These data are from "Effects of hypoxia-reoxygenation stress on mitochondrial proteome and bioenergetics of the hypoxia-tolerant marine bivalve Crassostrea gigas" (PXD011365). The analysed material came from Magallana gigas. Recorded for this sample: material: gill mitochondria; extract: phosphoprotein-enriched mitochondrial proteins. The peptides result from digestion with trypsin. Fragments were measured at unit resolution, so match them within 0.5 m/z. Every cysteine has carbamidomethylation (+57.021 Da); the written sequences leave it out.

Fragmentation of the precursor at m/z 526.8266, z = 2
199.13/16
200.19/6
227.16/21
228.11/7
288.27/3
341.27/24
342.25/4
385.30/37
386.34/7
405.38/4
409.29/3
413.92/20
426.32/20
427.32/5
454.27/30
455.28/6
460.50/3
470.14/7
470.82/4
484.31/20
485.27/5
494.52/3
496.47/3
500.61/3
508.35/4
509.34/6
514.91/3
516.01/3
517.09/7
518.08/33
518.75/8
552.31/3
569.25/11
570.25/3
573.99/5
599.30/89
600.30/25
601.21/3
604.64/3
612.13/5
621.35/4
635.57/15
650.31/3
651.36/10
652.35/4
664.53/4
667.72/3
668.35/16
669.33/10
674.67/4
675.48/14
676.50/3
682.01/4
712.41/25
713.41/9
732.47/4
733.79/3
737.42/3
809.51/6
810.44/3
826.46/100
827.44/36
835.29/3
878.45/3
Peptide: LLNIDVPIR, high
Mods: none; Elemental formula: C48H85N13O13; Calculated mass: 1051.6390 Da; Precursor error: -0.3 ppm; Matched intensity: 77%; Backbone bonds with an ion: 7 of 8; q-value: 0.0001
Peak identities:
199.13/16 <a2>
200.19/6 <none>
227.16/21 <b2>
228.11/7 <none>
288.27/3 <y2>
341.27/24 <b3>
342.25/4 <none>
385.30/37 <y3>
386.34/7 <y3 iso1>
405.38/4 <none>
409.29/3 <none>
413.92/20 <y7^2+>
426.32/20 <a4>
427.32/5 <none>
454.27/30 <b4>
455.28/6 <b4 iso1>
460.50/3 <none>
470.14/7 <none>
470.82/4 <none>
484.31/20 <y4>
485.27/5 <y4 iso1>
494.52/3 <none>
496.47/3 <none>
500.61/3 <none>
508.35/4 <none>
509.34/6 <none>
514.91/3 <none>
516.01/3 <none>
517.09/7 <none>
518.08/33 <precursor-H2O^2+>
518.75/8 <none>
552.31/3 <b5-NH3>
569.25/11 <b5>
570.25/3 <b5 iso1>
573.99/5 <none>
599.30/89 <y5>
600.30/25 <y5 iso1>
601.21/3 <none>
604.64/3 <none>
612.13/5 <none>
621.35/4 <none>
635.57/15 <none>
650.31/3 <b6-H2O>
651.36/10 <b6-NH3>
652.35/4 <b6-NH3 iso1>
664.53/4 <none>
667.72/3 <none>
668.35/16 <b6>
669.33/10 <none>
674.67/4 <none>
675.48/14 <none>
676.50/3 <none>
682.01/4 <none>
712.41/25 <y6>
713.41/9 <y6 iso1>
732.47/4 <none>
733.79/3 <none>
737.42/3 <a7>
809.51/6 <y7-NH3>
810.44/3 <y7-NH3 iso1>
826.46/100 <y7>
827.44/36 <y7 iso1>
835.29/3 <none>
878.45/3 <b8>